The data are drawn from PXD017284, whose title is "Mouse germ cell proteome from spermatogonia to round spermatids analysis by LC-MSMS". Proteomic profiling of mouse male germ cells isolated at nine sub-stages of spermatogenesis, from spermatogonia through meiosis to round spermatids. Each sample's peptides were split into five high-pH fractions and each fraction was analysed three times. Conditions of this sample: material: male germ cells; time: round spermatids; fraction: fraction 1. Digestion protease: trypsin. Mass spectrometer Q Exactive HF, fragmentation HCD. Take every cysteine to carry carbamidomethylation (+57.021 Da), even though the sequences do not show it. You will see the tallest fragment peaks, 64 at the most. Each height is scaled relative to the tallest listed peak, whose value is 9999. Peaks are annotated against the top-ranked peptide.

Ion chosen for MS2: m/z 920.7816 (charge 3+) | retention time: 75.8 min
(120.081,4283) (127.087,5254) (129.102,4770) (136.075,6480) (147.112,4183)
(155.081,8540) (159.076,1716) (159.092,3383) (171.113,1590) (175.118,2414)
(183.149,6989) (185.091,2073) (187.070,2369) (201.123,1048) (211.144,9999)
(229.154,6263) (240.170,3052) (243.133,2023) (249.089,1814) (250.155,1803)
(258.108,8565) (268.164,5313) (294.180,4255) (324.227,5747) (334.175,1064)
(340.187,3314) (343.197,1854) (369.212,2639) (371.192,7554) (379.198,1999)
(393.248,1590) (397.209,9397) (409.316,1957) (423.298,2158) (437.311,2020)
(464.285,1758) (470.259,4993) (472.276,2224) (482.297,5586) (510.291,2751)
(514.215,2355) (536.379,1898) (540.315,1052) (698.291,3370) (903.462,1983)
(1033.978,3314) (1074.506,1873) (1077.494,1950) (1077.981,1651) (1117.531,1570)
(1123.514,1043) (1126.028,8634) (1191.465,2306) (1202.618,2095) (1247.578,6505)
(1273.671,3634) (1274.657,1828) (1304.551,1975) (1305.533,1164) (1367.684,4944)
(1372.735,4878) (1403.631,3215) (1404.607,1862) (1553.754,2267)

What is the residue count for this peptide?
24 amino acid residues.

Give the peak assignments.
mz,ion
147.112,y1 +K
294.180,y2 +F
393.248,y3 +V
540.315,y4 +F
1367.684,y11
1553.754,y12 +W
1033.978,y17++
1077.494,y18++ +S
1126.028,y19++ +P
155.081,b2 +GP
268.164,b3 +L
397.209,b4 +E
510.291,b5 +I
129.102,y1-H2O
250.155,b3-H2O
379.198,b4-H2O
127.087,a2
240.170,a3
369.212,a4
482.297,a5
340.187,int. PLE
514.215,int. PTEAD
120.081,immonium F
159.092,immonium W

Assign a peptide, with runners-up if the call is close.
GPLEIPSPTEADWPKDDEKDFVFK, probability 99%
Probable co-eluting peptide: LPLIVIDDDDDGSPDLK, 2+, precursor 920.46. Ions: b2 211.144, b3 324.227, b4 437.311, y4 472.276, b5 536.379, y11 1191.465, y12 1304.551